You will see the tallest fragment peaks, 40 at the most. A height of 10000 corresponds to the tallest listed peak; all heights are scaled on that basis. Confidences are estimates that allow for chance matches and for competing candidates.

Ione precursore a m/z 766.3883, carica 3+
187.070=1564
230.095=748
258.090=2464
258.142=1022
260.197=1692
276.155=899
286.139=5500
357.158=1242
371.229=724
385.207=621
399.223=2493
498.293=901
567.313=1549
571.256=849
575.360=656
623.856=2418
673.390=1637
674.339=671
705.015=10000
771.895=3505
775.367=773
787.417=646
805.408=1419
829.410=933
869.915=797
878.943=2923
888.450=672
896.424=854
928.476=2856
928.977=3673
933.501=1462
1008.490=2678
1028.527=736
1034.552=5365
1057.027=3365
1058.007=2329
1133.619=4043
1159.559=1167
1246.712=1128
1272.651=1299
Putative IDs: {"ALPC(+57.02)VVDVRDEQQINNAVEK": "90%"}
Formula: C96H161N29O34S
Calculated mass: 2296.1481 Da
Cleavages seen: 8 of 19
Peak assignments: y2-H2O = 258.14, y2 = 276.16, internal PC(+57.02)V = 357.16, internal PC(+57.02)VVD = 571.26, y6 = 674.34, y18^3 = 705.02, y13^2 = 771.90, y14^2 = 829.41, y15^2 = 878.94, y16^2 = 928.48, y16^2 13C = 928.98, y17^2 = 1008.49, y18^2 = 1057.03

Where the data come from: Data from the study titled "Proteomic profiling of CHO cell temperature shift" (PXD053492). The sample derives from Cricetulus griseus. Conditions of this sample: strain: CHO-K1 (monoclonal antibody producing); material: cells; medium: SFM-II; treatment: 37 °C (no shift). Cleaved with trypsin. MS2 spectra: HCD, acquired on Orbitrap Eclipse.